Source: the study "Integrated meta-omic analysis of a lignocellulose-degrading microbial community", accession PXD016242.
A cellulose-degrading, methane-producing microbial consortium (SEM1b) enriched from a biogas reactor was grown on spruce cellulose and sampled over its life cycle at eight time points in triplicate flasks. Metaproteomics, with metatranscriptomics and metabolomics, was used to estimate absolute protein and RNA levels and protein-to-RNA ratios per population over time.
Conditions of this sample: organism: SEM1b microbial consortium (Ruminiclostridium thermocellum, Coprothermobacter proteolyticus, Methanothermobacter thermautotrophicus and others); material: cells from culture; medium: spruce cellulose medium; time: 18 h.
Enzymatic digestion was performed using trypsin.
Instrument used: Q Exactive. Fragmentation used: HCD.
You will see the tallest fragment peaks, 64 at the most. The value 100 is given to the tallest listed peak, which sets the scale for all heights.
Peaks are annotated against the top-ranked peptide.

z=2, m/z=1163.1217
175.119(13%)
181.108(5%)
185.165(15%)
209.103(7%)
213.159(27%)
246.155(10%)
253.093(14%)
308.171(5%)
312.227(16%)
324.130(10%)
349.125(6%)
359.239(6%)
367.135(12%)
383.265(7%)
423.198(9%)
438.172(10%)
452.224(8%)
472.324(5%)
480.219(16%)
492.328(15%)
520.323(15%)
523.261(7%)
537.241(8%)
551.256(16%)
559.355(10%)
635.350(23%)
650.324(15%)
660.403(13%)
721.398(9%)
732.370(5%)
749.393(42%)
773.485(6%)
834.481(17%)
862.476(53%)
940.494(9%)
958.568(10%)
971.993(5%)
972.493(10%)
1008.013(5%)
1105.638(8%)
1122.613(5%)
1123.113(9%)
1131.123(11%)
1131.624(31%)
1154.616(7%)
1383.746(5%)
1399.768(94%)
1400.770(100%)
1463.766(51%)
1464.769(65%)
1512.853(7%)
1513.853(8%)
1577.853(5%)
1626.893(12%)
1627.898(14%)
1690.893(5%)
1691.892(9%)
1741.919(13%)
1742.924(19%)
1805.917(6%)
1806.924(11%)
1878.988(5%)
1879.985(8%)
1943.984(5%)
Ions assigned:
| m/z | ion |
|---|---|
| 175.119 | y1 |
| 246.155 | y2 |
| 359.239 | y3 |
| 472.324 | y4 |
| 559.355 | y5 |
| 660.403 | y6 |
| 773.485 | y7 |
| 958.568 | y9 |
| 1105.638 | y10 |
| 1463.766 | y13 |
| 1690.893 | y15 |
| 1805.917 | y16 |
| 971.993 | y17 2+ |
| 213.159 | b2 |
| 312.227 | b3 |
| 383.265 | b4 |
| 520.323 | b5 |
| 635.350 | b6 |
| 749.393 | b7 |
| 862.476 | b8 |
| 1399.768 | y13-CH4SO |
| 1512.853 | y14-CH4SO |
| 1626.893 | y15-CH4SO |
| 1741.919 | y16-CH4SO |
| 1878.988 | y17-CH4SO |
| 732.370 | b7-NH3 |
| 185.165 | a2 |
| 492.328 | a5 |
| 721.398 | a7 |
| 834.481 | a8 |
| 1131.123 | precursor-CH4SO 2+ |
| 1154.616 | precursor-NH3 2+ |
| 308.171 | int. VAH |
| 324.130 | int. AHD |
| 367.135 | int. HDN |
| 423.198 | int. VAHD |
| 438.172 | int. AHDN |
| 480.219 | int. HDNI |
| 972.493 | y17 2+ 13C |
| 1400.770 | y13-CH4SO 13C |
| 1464.769 | y13 13C |
| 1513.853 | y14-CH4SO 13C |
| 1627.898 | y15-CH4SO 13C |
| 1691.892 | y15 13C |
| 1742.924 | y16-CH4SO 13C |
| 1806.924 | y16 13C |
| 1879.985 | y17-CH4SO 13C |
Possible peptides:
  VIVAHDNIPNM(ox)FGQITSLIAR, 0.99
PTMs: oxidation on M11; Molecular formula: C103H169N29O30S; Monoisotopic mass: 2324.2311 Da; Intensity explained: 84%; Protein match: D-3-phosphoglycerate dehydrogenase (Cthe_3035, A3DJV2); Position in protein: 320-340; Taxon: Acetivibrio thermocellus; Neutral mass: 2324.229 Da; Order not fixed by the main ion series: V1-I2, P9-M11, G13-Q14